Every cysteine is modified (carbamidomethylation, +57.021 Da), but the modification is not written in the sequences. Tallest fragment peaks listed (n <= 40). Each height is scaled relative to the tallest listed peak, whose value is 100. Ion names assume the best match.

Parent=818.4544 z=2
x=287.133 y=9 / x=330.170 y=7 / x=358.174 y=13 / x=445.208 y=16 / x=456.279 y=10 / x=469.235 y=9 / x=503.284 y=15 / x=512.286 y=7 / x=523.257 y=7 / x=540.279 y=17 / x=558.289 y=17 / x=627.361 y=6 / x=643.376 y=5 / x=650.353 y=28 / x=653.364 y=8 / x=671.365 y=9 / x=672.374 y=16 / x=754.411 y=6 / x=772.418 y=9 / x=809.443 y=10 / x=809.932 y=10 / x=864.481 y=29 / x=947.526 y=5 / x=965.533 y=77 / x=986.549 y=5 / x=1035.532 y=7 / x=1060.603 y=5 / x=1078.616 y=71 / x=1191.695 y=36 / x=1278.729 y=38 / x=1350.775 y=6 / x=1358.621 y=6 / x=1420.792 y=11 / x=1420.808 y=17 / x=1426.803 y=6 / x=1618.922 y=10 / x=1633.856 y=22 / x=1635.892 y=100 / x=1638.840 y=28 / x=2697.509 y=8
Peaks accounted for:
- 503.284: y4
- 650.353: y5 +F
- 864.481: y6 +K(hib)
- 965.533: y7 +T
- 1078.616: y8 +L
- 1191.695: y9 +I
- 1278.729: y10 +S
- 1420.808: y12 +AA
- 287.133: b3 +SQA
- 358.174: b4 +A
- 445.208: b5 +S
- 558.289: b6 +I
- 671.365: b7 +L
- 772.418: b8 +T
- 986.549: b9 +K(hib)
- 947.526: y7-H2O
- 1060.603: y8-H2O
- 540.279: b6-H2O
- 653.364: b7-H2O
- 754.411: b8-H2O
- 643.376: a7
- 809.443: precursor-H2O²⁺
- 809.932: precursor-NH3²⁺
- 1635.892: precursor
Shortlist: {"SQAASILTK(hib)FQEVK": "90%"}
Elemental formula: C73H122N18O24 | Intensity explained: 77% | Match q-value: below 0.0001 | Taxon: Mus musculus

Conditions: The specimen is from Mus musculus. The sample: material: kidney. The proteins had been digested by trypsin. Recorded on timsTOF Pro. Processing: isotope clusters collapsed and converted to charge 1; other peaks left as measured.